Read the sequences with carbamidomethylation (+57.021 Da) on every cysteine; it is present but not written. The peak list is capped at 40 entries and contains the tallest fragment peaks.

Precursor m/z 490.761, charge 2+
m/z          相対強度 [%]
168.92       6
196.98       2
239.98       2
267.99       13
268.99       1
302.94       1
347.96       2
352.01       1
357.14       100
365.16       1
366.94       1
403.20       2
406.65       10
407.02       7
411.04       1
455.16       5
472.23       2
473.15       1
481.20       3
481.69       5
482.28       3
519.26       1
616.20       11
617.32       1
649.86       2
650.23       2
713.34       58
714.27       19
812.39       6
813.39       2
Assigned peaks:
616.20: y6
713.34: y7 +P
357.14: y7^2
812.39: y8 +V
406.65: y8^2
455.16: y9^2 +P
168.92: b2 +AP
267.99: b3 +V
481.69: prec-H2O^2
617.32: y6 13C
714.27: y7 13C
813.39: y8 13C
Best hit: APVPPSEAGR
Conf.: 0.99
Modifications: none; Calculated mass: 979.5087 Da; Explained intensity: 87%; Protein match: NADH-quinone oxidoreductase subunit E (HLI17_07265, A0A7Y2R2H1); Precursor neutral mass: 979.507 Da; Residues whose order the peaks leave open: P5-R10

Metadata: Origin (species): Rhizobium cf. leguminosarum. enzyme=trypsin. Precursors were fragmented using CID; instrument: LTQ Orbitrap Elite. Fragments were measured at unit resolution, so match them within 0.5 m/z.